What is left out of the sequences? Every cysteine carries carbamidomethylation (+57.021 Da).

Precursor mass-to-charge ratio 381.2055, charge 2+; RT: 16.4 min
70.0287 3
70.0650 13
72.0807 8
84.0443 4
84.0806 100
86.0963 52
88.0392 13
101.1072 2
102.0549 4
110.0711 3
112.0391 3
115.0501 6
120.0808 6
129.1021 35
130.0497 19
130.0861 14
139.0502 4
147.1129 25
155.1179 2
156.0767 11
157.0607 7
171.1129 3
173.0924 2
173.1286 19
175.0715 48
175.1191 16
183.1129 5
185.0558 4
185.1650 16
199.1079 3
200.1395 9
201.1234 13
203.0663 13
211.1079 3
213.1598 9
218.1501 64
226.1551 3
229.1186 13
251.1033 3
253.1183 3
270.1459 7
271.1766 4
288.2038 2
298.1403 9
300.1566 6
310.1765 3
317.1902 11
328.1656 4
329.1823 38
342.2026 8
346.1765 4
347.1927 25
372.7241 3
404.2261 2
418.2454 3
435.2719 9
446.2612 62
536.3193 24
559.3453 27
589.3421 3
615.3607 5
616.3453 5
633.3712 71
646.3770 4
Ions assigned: 147.1129 -> y1+, 218.1501 -> y2+, 347.1927 -> y3+, 446.2612 -> y4+, 559.3453 -> y5+, 646.3770 -> y6+, 203.0663 -> b2+, 129.1021 -> y1-H2O+, 130.0861 -> y1-NH3+, 200.1395 -> y2-H2O+, 201.1234 -> y2-NH3+, 329.1823 -> y3-H2O+, 185.0558 -> b2-H2O+, 298.1403 -> b3-H2O+, 88.0392 -> a1+, 175.0715 -> a2+, 185.1650 -> int. LV-CO, 211.1079 -> int. VE-H2O, 213.1598 -> int. LV, 229.1186 -> int. VE, 300.1566 -> int. VEA, 342.2026 -> int. LVE, 72.0807 -> immonium V, 84.0443 -> immonium E-H2O, 84.0806 -> immonium K-NH3, 86.0963 -> immonium L/I, 101.1072 -> immonium K, 102.0549 -> immonium E
Putative peptide: DSLVEAK
Confidence: firm, 99%
Modifications: none | Theoretical neutral mass: 760.3967 Da | Error: -0.3 ppm | Intensity explained: 68% | Cleavages seen: 6 of 6 | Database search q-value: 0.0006

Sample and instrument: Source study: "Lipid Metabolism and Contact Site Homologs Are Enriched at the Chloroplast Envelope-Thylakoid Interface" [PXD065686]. The sample material stems from Lathyrus oleraceus. Sample conditions: material: chloroplast membrane fraction; extract: sucrose gradient membrane fraction, in-gel tryptic digest. Digestion of the proteins employed trypsin. The mass spectrometer was Orbitrap Eclipse.